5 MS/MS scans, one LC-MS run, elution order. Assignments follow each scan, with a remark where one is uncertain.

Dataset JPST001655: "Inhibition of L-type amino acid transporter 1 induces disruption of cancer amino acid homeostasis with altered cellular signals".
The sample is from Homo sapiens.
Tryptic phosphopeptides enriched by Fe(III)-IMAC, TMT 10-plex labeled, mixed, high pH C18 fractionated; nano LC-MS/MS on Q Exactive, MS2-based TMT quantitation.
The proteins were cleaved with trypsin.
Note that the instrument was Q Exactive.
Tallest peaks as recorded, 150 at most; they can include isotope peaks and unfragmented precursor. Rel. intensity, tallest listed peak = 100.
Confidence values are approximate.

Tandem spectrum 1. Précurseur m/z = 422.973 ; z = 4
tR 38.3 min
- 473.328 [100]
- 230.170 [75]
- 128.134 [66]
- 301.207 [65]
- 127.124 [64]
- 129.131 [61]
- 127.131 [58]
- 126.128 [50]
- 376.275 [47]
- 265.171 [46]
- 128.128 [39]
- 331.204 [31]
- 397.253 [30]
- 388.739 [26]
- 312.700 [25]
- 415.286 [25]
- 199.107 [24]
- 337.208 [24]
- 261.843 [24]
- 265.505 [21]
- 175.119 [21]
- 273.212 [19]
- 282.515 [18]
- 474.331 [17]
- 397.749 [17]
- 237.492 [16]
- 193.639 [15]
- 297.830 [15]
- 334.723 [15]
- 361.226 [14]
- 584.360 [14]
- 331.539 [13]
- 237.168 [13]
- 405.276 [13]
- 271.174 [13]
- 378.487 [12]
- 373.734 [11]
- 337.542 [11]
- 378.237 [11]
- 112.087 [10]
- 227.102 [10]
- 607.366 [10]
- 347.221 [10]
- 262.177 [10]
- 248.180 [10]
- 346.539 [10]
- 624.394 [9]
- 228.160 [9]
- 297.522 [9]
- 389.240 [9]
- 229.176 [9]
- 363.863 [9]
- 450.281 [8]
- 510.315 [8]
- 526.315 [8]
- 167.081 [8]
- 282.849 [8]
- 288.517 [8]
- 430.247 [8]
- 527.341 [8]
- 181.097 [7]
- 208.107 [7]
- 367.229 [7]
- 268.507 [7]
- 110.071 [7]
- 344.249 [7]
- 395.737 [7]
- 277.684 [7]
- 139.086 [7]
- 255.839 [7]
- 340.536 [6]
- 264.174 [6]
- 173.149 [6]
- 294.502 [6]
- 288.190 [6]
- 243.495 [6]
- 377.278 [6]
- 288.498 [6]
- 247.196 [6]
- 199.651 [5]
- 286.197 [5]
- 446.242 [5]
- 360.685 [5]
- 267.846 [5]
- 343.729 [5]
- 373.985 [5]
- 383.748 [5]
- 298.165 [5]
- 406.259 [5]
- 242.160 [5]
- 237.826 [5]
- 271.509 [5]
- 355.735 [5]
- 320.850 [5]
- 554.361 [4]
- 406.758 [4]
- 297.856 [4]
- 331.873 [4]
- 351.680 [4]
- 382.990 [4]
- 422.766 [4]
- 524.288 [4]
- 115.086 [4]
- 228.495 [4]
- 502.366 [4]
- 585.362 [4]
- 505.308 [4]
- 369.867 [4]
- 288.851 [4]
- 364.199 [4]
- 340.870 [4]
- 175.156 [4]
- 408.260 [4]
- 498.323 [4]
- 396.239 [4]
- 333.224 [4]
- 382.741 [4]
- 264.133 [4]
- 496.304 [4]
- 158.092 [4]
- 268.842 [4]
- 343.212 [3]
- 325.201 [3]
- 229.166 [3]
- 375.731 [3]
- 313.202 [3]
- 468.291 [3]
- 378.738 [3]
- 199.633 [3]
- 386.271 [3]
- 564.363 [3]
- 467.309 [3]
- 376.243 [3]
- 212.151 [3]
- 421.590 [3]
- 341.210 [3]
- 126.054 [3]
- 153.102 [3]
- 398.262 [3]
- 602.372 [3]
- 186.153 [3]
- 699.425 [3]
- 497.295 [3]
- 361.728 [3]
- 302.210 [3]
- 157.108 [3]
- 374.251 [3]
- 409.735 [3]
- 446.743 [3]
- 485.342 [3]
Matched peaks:
m/z 175.12: y1 +R
m/z 527.34: y4 +PVR
m/z 264.17: y4²⁺
m/z 624.39: y5 +P
m/z 312.70: y5²⁺
m/z 361.23: y6²⁺ +P
m/z 301.21: b1 +(+229.16)-A
m/z 398.26: b2 +P
m/z 526.32: b3 +Q
m/z 157.11: y1-H2O
m/z 158.09: y1-NH3
m/z 510.32: y4-NH3
m/z 607.37: y5-NH3
m/z 395.74: y7-H3PO4²⁺
m/z 273.21: a1
m/z 498.32: a3
m/z 112.09: immonium R-NH3
m/z 230.17: intact tag
m/z 126.13: tag reporter
m/z 127.12: tag reporter
m/z 127.13: tag reporter
m/z 128.13: tag reporter
m/z 128.13: tag reporter
m/z 129.13: tag reporter
m/z 302.21: b1 M+1
m/z 313.20: y5²⁺ M+1
m/z 361.73: y6²⁺ M+1
m/z 396.24: y7-H3PO4²⁺ M+1
Proposed peptide: (+229.16)-APQTSSS(+79.97)PPPVRR 80%; alternatively (+229.16)-APQTS(+79.97)SSPPPVRR 5%; alternatively (+229.16)-APQT(+79.97)SSSPPPVRR 5%

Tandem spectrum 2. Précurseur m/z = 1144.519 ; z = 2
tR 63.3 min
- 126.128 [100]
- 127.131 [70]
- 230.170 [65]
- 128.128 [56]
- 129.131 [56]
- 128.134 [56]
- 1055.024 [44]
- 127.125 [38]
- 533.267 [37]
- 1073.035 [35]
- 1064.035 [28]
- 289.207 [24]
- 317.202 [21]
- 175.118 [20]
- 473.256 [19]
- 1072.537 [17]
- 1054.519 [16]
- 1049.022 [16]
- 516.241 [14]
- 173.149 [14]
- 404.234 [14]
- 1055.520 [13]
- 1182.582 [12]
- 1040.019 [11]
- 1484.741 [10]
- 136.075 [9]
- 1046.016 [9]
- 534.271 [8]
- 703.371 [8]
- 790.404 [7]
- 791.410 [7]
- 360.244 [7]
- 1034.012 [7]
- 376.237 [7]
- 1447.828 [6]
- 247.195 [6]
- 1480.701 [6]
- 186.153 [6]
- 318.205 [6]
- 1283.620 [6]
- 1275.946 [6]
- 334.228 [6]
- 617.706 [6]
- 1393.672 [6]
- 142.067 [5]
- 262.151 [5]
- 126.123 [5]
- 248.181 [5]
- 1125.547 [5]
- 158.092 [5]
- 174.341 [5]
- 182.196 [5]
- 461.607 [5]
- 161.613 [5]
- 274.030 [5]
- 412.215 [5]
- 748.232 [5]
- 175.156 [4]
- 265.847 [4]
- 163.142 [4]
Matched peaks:
m/z 175.12: y1 +R
m/z 262.15: y2 +S
m/z 533.27: y5 +PSS
m/z 703.37: y7 +GI
m/z 790.40: y8 +S
m/z 1054.52: y10 +YT
m/z 1125.55: y11 +A
m/z 1182.58: y12 +G
m/z 1283.62: y13 +T
m/z 317.20: b1 +(+229.16)-S
m/z 404.23: b2 +S
m/z 158.09: y1-NH3
m/z 516.24: y5-NH3
m/z 473.26: b3-H3PO4
m/z 289.21: a1
m/z 376.24: a2
m/z 136.08: immonium Y
m/z 230.17: intact tag
m/z 126.12: tag reporter
m/z 126.13: tag reporter
m/z 127.13: tag reporter
m/z 127.13: tag reporter
m/z 128.13: tag reporter
m/z 128.13: tag reporter
m/z 129.13: tag reporter
m/z 318.21: b1 M+1
m/z 534.27: y5 M+1
m/z 791.41: y8 M+1
m/z 1055.52: y10 M+1
Proposed peptide: (+229.16)-SSS(+79.97)M(+15.99)SSLTGAYTSGIPSSSR 65%; alternatively (+229.16)-SSSM(+15.99)S(+79.97)SLTGAYTSGIPSSSR 20%; alternatively (+229.16)-SSSM(+15.99)SS(+79.97)LTGAYTSGIPSSSR 15%

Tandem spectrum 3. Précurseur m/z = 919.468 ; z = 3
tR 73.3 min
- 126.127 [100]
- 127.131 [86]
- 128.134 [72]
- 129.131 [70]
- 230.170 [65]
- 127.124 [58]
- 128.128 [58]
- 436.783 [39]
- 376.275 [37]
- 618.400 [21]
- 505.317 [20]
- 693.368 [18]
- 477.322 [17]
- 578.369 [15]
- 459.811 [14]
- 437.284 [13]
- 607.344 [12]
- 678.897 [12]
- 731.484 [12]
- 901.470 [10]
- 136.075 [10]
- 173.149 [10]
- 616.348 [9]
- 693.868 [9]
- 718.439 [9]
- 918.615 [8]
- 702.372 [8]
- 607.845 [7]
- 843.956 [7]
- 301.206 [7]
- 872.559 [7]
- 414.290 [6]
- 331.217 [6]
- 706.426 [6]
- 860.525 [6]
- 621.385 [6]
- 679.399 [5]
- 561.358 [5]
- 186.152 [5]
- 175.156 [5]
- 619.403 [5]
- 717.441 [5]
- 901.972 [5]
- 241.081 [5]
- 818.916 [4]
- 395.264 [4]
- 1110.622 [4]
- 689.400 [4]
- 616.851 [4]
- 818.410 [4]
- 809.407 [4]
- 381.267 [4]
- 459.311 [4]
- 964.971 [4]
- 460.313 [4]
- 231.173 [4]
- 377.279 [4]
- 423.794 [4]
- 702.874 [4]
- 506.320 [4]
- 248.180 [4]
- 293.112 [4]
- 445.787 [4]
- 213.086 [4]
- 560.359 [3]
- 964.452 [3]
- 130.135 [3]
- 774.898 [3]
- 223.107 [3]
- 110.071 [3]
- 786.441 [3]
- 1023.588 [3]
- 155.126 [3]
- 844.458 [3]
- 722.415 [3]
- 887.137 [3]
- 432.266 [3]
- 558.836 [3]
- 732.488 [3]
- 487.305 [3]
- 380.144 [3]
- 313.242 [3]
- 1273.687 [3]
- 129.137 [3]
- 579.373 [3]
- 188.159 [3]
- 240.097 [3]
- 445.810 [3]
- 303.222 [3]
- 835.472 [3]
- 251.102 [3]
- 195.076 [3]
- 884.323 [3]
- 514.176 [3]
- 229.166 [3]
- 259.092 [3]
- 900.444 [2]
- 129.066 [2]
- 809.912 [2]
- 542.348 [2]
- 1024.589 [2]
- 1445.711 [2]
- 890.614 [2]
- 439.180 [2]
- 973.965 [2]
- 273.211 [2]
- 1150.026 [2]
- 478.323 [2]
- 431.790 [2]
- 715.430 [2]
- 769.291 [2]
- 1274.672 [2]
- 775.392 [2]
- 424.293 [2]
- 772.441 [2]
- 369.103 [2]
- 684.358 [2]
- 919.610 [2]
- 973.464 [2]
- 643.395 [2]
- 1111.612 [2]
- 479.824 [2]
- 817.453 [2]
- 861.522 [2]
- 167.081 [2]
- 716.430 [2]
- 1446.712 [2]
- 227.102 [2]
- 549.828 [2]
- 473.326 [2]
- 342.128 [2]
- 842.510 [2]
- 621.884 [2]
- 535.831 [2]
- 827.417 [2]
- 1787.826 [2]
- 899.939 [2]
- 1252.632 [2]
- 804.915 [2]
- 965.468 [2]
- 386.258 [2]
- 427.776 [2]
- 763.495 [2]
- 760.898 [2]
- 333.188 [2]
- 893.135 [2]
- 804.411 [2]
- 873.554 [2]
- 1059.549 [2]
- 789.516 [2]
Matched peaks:
m/z 376.28: y1 +K(+229.16)
m/z 505.32: y2 +E
m/z 618.40: y3 +I
m/z 731.48: y4 +I
m/z 860.53: y5 +E
m/z 1023.59: y6 +Y
m/z 1110.62: y7 +S
m/z 1273.69: y8 +Y
m/z 331.22: b1 +(+229.16)-T
m/z 432.27: b2 +T
m/z 789.52: b3 +K(+229.16)
m/z 395.26: b3²⁺
m/z 487.31: y2-H2O
m/z 842.51: y5-H2O
m/z 386.26: b3-H2O²⁺
m/z 872.56: b4-H3PO4
m/z 436.78: b4-H3PO4²⁺
m/z 549.83: b6-H3PO4²⁺
m/z 607.34: b7-H3PO4²⁺
m/z 693.37: b9-H3PO4²⁺
m/z 774.90: b10-H3PO4²⁺
m/z 818.41: b11-H3PO4²⁺
m/z 899.94: b12-H3PO4²⁺
m/z 303.22: a1
m/z 342.13: PED internal
m/z 380.14: SYE internal
m/z 514.18: PEDGD internal
m/z 136.08: immonium Y
m/z 230.17: intact tag
m/z 126.13: tag reporter
m/z 127.12: tag reporter
m/z 127.13: tag reporter
m/z 128.13: tag reporter
m/z 128.13: tag reporter
m/z 129.13: tag reporter
m/z 129.14: tag reporter
m/z 130.14: tag reporter
m/z 231.17: intact tag M+1
m/z 377.28: y1 M+1
m/z 437.28: b4-H3PO4²⁺ M+1
m/z 506.32: y2 M+1
m/z 607.85: b7-H3PO4²⁺ M+1
m/z 619.40: y3 M+1
m/z 693.87: b9-H3PO4²⁺ M+1
m/z 732.49: y4 M+1
m/z 818.92: b11-H3PO4²⁺ M+1
m/z 861.52: y5 M+1
m/z 900.44: b12-H3PO4²⁺ M+1
m/z 1024.59: y6 M+1
Proposed peptide: (+229.16)-TTK(+229.16)T(+79.97)PEDGDYSYEIIEK(+229.16) 99%
PTMs: a TMT 6/10/11-plex tag on the N-terminus, a TMT 6/10/11-plex tag on K3, phosphorylation on T4 and a TMT 6/10/11-plex tag on K17; Calculated monoisotopic mass: 2755.3814 Da; Bond coverage: 11 of 16

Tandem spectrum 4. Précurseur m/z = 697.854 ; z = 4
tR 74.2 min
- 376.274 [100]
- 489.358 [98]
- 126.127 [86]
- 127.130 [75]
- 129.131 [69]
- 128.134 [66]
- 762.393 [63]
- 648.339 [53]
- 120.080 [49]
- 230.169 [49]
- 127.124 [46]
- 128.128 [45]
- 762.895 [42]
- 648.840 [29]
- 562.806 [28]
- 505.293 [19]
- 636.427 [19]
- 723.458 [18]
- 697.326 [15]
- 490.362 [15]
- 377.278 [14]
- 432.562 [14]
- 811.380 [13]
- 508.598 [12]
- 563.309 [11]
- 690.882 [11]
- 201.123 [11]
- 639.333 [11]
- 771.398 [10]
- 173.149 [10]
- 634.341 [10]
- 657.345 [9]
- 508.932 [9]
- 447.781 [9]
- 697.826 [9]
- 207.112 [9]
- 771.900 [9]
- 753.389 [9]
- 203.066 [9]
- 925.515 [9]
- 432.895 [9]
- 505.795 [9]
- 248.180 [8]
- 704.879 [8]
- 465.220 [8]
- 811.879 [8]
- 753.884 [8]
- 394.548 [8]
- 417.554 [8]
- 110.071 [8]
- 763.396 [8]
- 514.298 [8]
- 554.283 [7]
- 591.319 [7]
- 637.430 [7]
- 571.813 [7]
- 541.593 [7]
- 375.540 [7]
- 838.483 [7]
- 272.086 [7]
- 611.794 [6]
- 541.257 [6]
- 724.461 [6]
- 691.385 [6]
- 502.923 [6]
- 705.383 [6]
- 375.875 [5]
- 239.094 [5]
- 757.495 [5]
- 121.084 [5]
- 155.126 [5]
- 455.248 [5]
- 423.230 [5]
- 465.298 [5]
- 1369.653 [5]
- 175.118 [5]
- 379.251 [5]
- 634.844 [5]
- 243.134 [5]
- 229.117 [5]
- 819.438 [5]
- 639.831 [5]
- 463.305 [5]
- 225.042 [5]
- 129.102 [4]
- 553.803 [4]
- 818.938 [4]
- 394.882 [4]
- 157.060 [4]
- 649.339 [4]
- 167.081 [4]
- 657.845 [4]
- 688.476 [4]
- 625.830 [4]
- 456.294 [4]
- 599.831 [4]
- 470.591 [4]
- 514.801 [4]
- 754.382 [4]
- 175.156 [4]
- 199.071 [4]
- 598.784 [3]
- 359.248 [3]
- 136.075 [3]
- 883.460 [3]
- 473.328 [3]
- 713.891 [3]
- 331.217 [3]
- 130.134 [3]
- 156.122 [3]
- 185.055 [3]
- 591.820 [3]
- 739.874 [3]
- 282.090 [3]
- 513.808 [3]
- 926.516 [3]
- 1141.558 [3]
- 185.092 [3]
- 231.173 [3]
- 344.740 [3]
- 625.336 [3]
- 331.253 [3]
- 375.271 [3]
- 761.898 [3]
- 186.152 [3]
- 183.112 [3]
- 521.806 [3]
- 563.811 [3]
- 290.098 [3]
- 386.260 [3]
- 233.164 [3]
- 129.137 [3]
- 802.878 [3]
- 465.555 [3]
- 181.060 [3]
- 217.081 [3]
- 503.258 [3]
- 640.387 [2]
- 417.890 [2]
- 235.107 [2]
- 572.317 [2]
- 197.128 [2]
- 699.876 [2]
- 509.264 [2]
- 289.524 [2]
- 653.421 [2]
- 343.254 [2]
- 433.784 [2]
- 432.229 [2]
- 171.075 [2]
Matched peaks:
m/z 376.27: y1 +K(+229.16)
m/z 489.36: y2 +L
m/z 636.43: y3 +F
m/z 723.46: y4 +S
m/z 838.48: y5 +D
m/z 925.52: y6 +S
m/z 331.22: b1 +(+229.16)-T
m/z 688.48: b2 +K(+229.16)
m/z 344.74: b2²⁺
m/z 554.28: b5²⁺ +S(+79.97)HD
m/z 611.79: b6²⁺ +D
m/z 465.22: b8³⁺ +GN
m/z 811.38: b10²⁺ +ID
m/z 541.26: b10³⁺
m/z 359.25: y1-NH3
m/z 757.50: b3-H3PO4
m/z 379.25: b3-H3PO4²⁺
m/z 447.78: b4-H3PO4²⁺
m/z 505.29: b5-H3PO4²⁺
m/z 562.81: b6-H3PO4²⁺
m/z 591.32: b7-H3PO4²⁺
m/z 648.34: b8-H3PO4²⁺
m/z 704.88: b9-H3PO4²⁺
m/z 762.39: b10-H3PO4²⁺
m/z 818.94: b11-H3PO4²⁺
m/z 883.46: b12-H3PO4²⁺
m/z 185.06: SD-H2O internal
m/z 199.07: ES-H2O internal
m/z 201.12: ID-CO internal
m/z 203.07: SD internal
m/z 207.11: SF-CO internal
m/z 217.08: ES internal
m/z 229.12: ID internal
m/z 235.11: SF internal
m/z 243.13: LE internal
m/z 272.09: SDS-H2O internal
m/z 290.10: SDS internal
m/z 110.07: immonium H
m/z 120.08: immonium F
m/z 230.17: intact tag
m/z 126.13: tag reporter
m/z 127.12: tag reporter
m/z 127.13: tag reporter
m/z 128.13: tag reporter
m/z 128.13: tag reporter
m/z 129.13: tag reporter
m/z 129.14: tag reporter
m/z 130.13: tag reporter
m/z 121.08: immonium F M+1
m/z 231.17: intact tag M+1
m/z 377.28: y1 M+1
m/z 465.56: b8³⁺ M+1
m/z 490.36: y2 M+1
m/z 505.80: b5-H3PO4²⁺ M+1
m/z 541.59: b10³⁺ M+1
m/z 563.31: b6-H3PO4²⁺ M+1
m/z 563.81: b6-H3PO4²⁺ M+2
m/z 591.82: b7-H3PO4²⁺ M+1
m/z 637.43: y3 M+1
m/z 648.84: b8-H3PO4²⁺ M+1
m/z 649.34: b8-H3PO4²⁺ M+2
m/z 705.38: b9-H3PO4²⁺ M+1
m/z 724.46: y4 M+1
m/z 762.90: b10-H3PO4²⁺ M+1
m/z 763.40: b10-H3PO4²⁺ M+2
m/z 811.88: b10²⁺ M+1
m/z 819.44: b11-H3PO4²⁺ M+1
m/z 926.52: y6 M+1
Proposed peptide: (+229.16)-TK(+229.16)S(+79.97)HDDGNIDLESDSFLK(+229.16) 99%
PTMs: a TMT 6/10/11-plex tag on the N-terminus, a TMT 6/10/11-plex tag on K2, phosphorylation on S3 and a TMT 6/10/11-plex tag on K18; Calculated monoisotopic mass: 2787.3937 Da; Bond coverage: 12 of 17; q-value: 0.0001

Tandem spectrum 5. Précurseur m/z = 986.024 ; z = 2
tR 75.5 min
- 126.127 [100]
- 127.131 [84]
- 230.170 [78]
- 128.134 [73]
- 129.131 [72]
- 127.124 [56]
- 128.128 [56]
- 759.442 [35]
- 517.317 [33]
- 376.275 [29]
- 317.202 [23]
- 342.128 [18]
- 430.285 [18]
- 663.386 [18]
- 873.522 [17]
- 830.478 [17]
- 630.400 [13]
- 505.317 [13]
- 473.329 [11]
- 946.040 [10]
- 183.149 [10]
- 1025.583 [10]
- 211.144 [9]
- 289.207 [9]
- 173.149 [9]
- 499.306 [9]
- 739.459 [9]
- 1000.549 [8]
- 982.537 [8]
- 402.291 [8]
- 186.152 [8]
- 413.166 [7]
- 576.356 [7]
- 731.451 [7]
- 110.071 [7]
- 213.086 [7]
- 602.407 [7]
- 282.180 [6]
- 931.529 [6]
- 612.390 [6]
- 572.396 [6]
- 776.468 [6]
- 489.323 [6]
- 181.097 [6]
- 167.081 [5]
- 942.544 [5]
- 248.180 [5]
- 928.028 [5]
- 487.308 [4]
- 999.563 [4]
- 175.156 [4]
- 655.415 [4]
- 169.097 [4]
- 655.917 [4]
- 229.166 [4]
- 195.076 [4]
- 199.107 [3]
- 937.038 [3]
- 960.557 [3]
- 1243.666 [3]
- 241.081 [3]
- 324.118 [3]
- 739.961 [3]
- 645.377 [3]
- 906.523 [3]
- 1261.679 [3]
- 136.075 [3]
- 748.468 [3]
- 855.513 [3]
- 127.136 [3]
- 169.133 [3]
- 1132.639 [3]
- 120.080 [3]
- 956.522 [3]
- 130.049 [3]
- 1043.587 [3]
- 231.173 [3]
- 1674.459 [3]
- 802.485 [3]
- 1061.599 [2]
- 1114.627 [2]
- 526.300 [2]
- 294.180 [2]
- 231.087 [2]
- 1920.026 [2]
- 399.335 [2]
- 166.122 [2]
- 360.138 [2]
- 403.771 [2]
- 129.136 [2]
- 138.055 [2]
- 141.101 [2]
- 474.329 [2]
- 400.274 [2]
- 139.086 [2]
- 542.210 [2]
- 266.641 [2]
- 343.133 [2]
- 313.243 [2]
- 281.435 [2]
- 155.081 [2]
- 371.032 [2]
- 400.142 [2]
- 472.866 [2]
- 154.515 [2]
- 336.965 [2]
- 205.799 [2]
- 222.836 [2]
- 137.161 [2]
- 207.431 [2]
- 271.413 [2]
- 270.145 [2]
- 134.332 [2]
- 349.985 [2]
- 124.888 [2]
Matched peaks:
m/z 376.28: y1 +K(+229.16)
m/z 505.32: y2 +E
m/z 576.36: y3 +A
m/z 663.39: y4 +S
m/z 776.47: y5 +L
m/z 873.52: y6 +P
m/z 317.20: b1 +(+229.16)-S
m/z 430.29: b2 +L
m/z 517.32: b3 +S
m/z 630.40: b4 +L
m/z 759.44: b5 +E
m/z 830.48: b6 +A
m/z 931.53: b7 +T
m/z 487.31: y2-H2O
m/z 645.38: y4-H2O
m/z 855.51: y6-H2O
m/z 942.54: y7-H3PO4
m/z 1043.59: y8-H3PO4
m/z 1114.63: y9-H3PO4
m/z 1243.67: y10-H3PO4
m/z 499.31: b3-H2O
m/z 612.39: b4-H2O
m/z 1000.55: b8-H3PO4
m/z 289.21: a1
m/z 402.29: a2
m/z 489.32: a3
m/z 602.41: a4
m/z 731.45: a5
m/z 802.49: a6
m/z 937.04: prec-H3PO4²⁺
m/z 183.15: PL-CO internal
m/z 211.14: PL internal
m/z 230.17: intact tag
m/z 126.13: tag reporter
m/z 127.12: tag reporter
m/z 127.13: tag reporter
m/z 127.14: tag reporter
m/z 128.13: tag reporter
m/z 128.13: tag reporter
m/z 129.13: tag reporter
m/z 129.14: tag reporter
m/z 231.17: intact tag M+1
Proposed peptide: (+229.16)-SLSLEATS(+79.97)PLSAEK(+229.16) 95%
PTMs: a TMT 6/10/11-plex tag on the N-terminus, phosphorylation on S8 and a TMT 6/10/11-plex tag on K14; Calculated monoisotopic mass: 1970.0379 Da; Bond coverage: 13 of 13; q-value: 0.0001